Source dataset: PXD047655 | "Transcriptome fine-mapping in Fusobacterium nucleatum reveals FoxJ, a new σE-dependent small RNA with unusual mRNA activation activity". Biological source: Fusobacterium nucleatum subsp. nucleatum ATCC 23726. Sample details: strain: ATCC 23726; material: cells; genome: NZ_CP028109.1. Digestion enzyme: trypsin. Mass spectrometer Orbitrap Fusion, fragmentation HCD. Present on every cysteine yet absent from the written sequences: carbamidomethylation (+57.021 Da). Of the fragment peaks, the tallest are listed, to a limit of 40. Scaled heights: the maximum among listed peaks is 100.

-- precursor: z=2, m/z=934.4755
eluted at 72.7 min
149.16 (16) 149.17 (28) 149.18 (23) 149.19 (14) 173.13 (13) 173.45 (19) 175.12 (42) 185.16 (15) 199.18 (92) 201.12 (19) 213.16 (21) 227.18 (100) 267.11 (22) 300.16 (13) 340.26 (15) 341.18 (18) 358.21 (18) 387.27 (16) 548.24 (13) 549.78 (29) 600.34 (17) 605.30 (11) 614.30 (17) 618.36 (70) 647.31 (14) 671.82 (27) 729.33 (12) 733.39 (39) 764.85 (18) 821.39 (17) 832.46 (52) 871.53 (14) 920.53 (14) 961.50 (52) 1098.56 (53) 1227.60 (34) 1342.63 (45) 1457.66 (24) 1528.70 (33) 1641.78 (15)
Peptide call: IIIADN(+0.98)EHEVDSGSVIR (confidence 99%)
Modifications: deamidation on N6; Formula: C79H130N22O30; Calculated monoisotopic mass: 1866.9323 Da; Intensity explained: 78%; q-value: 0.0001; From protein: DNA-directed RNA polymerase subunit beta' (rpoC, Q8RHI7)
Peak assignments: y_1 (175.12), y_3 (387.27), y_6 (618.36), y_7 (733.39), y_8 (832.46), y_9 (961.50), y_10 (1098.56), y_10^2 (549.78), y_11 (1227.60), y_11^2 (614.30), y_12 (1342.63), y_12^2 (671.82), y_13 (1457.66), y_13^2 (729.33), y_14 (1528.70), y_14^2 (764.85), y_15 (1641.78), y_15^2 (821.39), b_2 (227.18), b_3 (340.26), y_11-18^2 (605.30), a_2 (199.18), int(VI-28) (185.16), int(VI) (213.16), int(EH) (267.11), int(IAD) (300.16)